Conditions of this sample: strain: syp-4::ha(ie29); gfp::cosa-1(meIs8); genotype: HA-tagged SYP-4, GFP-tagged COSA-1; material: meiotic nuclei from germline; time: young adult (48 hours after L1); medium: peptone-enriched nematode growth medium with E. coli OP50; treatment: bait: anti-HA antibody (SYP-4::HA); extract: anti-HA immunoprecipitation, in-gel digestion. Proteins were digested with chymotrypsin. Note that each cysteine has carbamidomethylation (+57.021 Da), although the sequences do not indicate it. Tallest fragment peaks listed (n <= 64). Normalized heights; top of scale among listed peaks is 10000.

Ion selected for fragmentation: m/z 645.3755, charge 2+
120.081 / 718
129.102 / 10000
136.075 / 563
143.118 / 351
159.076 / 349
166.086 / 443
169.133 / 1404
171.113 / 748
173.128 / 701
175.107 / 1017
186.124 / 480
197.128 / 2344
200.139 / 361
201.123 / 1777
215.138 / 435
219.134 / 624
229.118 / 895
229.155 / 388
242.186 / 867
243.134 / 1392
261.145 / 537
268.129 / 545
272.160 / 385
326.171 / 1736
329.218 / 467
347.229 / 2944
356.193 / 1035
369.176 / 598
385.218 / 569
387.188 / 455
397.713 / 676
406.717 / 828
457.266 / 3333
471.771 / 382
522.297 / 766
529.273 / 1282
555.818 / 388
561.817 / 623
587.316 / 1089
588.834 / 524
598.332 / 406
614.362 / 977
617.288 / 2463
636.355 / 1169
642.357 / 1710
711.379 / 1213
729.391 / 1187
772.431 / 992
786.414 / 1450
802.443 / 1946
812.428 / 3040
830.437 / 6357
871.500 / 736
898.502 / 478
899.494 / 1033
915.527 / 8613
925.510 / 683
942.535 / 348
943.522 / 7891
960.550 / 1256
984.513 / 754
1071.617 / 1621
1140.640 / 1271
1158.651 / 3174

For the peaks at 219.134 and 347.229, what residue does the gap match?
Peak-to-peak difference 128.095; matches lysine (K), residue mass 128.095.

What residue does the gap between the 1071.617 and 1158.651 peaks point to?
Subtraction gives 87.034, which matches the residue mass of serine (S) (87.032).

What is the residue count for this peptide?
Length: 12 residues.

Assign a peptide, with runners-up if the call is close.
1) RVESGISTIKSL | 98%

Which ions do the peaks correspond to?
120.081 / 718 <?>
129.102 / 10000 <?>
136.075 / 563 <?>
143.118 / 351 <?>
159.076 / 349 <?>
166.086 / 443 <?>
169.133 / 1404 <?>
171.113 / 748 <?>
173.128 / 701 <?>
175.107 / 1017 <?>
186.124 / 480 <?>
197.128 / 2344 <?>
200.139 / 361 <?>
201.123 / 1777 <y2-H2O>
215.138 / 435 <?>
219.134 / 624 <y2>
229.118 / 895 <?>
229.155 / 388 <?>
242.186 / 867 <?>
243.134 / 1392 <?>
261.145 / 537 <?>
268.129 / 545 <?>
272.160 / 385 <?>
326.171 / 1736 <?>
329.218 / 467 <y3-H2O>
347.229 / 2944 <y3>
356.193 / 1035 <b7-H2O²⁺>
369.176 / 598 <?>
385.218 / 569 <b3>
387.188 / 455 <ESGI internal>
397.713 / 676 <?>
406.717 / 828 <b8-H2O²⁺>
457.266 / 3333 <?>
471.771 / 382 <?>
522.297 / 766 <?>
529.273 / 1282 <b5>
555.818 / 388 <?>
561.817 / 623 <?>
587.316 / 1089 <?>
588.834 / 524 <?>
598.332 / 406 <?>
614.362 / 977 <a6>
617.288 / 2463 <?>
636.355 / 1169 <?>
642.357 / 1710 <b6>
711.379 / 1213 <b7-H2O>
729.391 / 1187 <b7>
772.431 / 992 <?>
786.414 / 1450 <?>
802.443 / 1946 <a8>
812.428 / 3040 <b8-H2O>
830.437 / 6357 <b8>
871.500 / 736 <?>
898.502 / 478 <?>
899.494 / 1033 <?>
915.527 / 8613 <a9>
925.510 / 683 <b9-H2O>
942.535 / 348 <?>
943.522 / 7891 <b9>
960.550 / 1256 <?>
984.513 / 754 <?>
1071.617 / 1621 <b10>
1140.640 / 1271 <b11-H2O>
1158.651 / 3174 <b11>

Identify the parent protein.
Peroxisomal membrane protein PEX14 (prx-14, Q93930), residues 178 to 189.

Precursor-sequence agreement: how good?
Expected m/z 645.3748; deviation +1.1 ppm.

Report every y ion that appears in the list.
y2 and y3.